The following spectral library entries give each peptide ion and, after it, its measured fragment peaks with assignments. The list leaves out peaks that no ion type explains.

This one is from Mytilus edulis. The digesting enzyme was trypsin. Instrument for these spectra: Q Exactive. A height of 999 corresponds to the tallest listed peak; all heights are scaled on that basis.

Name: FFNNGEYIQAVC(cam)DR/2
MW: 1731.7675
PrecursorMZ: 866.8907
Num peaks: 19
120.080 999 F immonium
136.075 304 Y immonium
175.118 698 y1
267.149 562 a2
290.144 83 y2
295.142 263 b2
450.173 344 y3
549.243 334 y4
620.278 576 y5
748.335 923 y6
861.417 718 y7
1007.447 102 y8-NH3
1024.487 810 y8
1153.520 161 y9
1154.529 162 y9 isotope
1210.549 559 y10
1324.595 448 y11
1421.620 117 y12-NH3
1438.631 156 y12
Confidence: 99%

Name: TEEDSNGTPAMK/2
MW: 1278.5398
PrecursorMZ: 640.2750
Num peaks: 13
102.055 129 E immonium
129.102 167 y1-H2O
130.086 124 y1-NH3
147.113 273 y1
203.102 971 a2
231.096 445 b2
278.152 120 y2
446.241 999 y4
604.314 114 y6
718.351 108 y7
805.378 161 y8
920.401 84 y9
1049.438 363 y10
Confidence: 99%

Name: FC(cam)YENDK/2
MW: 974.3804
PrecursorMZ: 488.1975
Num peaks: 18
84.045 119 E-H2O immonium
84.081 283 K-NH3 immonium
87.055 45 N immonium
102.055 63 E immonium
120.080 999 F immonium
129.102 410 y1-H2O
130.086 151 y1-NH3
133.042 39 C(cam) immonium
136.075 175 Y immonium
147.112 197 y1
262.138 125 y2
308.105 54 b2
359.153 42 y3-NH3
376.181 128 y3
453.144 20 int. C(cam)YE
505.223 78 y4
668.286 178 y5
828.316 104 y6
Confidence: 99%

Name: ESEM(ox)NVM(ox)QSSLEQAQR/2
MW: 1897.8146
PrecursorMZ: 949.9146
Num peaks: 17
175.118 158 y1
303.176 157 y2
328.110 95 b3-H2O
374.213 152 y3
475.147 140 b4-H2O
502.271 649 y4
589.187 298 b5-H2O
631.312 360 y5
688.263 333 b6-H2O
744.398 167 y6
831.430 529 y7
918.461 820 y8
1029.502 147 y9-NH3
1046.514 652 y9
1129.556 999 y10-CH4SO
1193.549 935 y10
1228.626 146 y11-CH4SO
Confidence: 99%

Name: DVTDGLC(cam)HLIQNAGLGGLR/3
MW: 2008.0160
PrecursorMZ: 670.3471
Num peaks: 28
158.092 36 y1-NH3
175.119 152 y1
187.107 999 a2
199.180 30 int. LI-CO
201.124 69 int. VT
215.102 260 b2
223.155 31 int. HL-CO
227.177 36 int. LI
243.109 48 int. QN
251.148 51 int. HL
274.103 44 int. TDG
298.094 121 int. C(cam)H
385.219 41 y4-NH3
402.244 226 y4
411.179 61 int. LC(cam)H
515.330 61 y5
572.351 532 y6
643.389 178 y7
704.879 54 y13^2+
757.429 346 y8
789.930 83 y15^2+
868.459 161 y9-NH3
885.490 490 y9
889.457 57 y17-NH3^2+
897.968 150 y17^2+
998.576 475 y10
1011.446 54 b9
1111.651 222 y11
Confidence: 99%

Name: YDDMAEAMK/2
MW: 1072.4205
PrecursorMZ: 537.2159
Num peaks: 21
84.044 85 E-H2O immonium
84.081 169 K-NH3 immonium
88.039 37 D immonium
102.055 44 E immonium
104.053 97 M immonium
129.102 190 y1-H2O
130.086 74 y1-NH3
136.075 999 Y immonium
147.112 137 y1
251.101 105 a2
272.123 45 int. AEA
278.152 72 y2
279.095 55 b2
349.189 95 y3
362.102 28 int. DDM
394.121 46 b3
478.231 31 y4
549.269 74 y5
680.304 43 y6
795.333 85 y7
910.358 92 y8
Confidence: 99%